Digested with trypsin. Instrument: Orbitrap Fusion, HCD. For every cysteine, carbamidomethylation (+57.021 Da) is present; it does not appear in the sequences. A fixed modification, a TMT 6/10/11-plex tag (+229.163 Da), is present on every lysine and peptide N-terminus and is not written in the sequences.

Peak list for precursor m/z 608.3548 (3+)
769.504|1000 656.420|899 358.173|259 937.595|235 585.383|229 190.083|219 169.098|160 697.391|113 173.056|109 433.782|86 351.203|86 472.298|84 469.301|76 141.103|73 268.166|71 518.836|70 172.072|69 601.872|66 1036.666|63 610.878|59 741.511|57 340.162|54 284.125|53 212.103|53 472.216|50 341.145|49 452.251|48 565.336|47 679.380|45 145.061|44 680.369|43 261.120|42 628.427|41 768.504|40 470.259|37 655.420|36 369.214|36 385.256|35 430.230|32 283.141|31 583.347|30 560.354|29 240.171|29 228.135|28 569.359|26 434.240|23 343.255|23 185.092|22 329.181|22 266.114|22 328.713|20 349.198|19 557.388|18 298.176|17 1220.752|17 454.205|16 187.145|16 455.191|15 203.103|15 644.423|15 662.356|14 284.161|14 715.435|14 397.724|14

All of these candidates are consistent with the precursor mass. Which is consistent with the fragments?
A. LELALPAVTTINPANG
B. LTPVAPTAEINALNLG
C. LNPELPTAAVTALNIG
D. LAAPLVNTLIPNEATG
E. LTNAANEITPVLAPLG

A, namely LELALPAVTTINPANG. For the b and y ions, the match counts are 11 for A, 1 for B, 1 for C, 1 for D and 2 for E.

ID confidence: 0.99
What each peak is:
- int. PA-CO, 141.103
- int. PA, 169.098
- y2-H2O, 172.072
- y2-NH3, 173.056
- int. TT-H2O, 185.092
- y2, 190.083
- int. TT, 203.103
- int. NP, 212.103
- int. IN, 228.135
- y3, 261.120
- int. PAV, 268.166
- int. NPA, 283.141
- int. TIN, 329.181
- y4-H2O, 340.162
- y4-NH3, 341.145
- b1, 343.255
- y4, 358.173
- int. PAVT, 369.214
- int. TTIN, 430.230
- y5-NH3, 455.191
- int. PAVTT, 470.259
- y5, 472.216
- b2, 472.298
- a3, 557.388
- int. PAVTTI, 583.347
- b3, 585.383
- a4, 628.427
- b4, 656.420
- a5, 741.511
- b5, 769.504
- b7, 937.595
- b8, 1036.666
- b10-H2O, 1220.752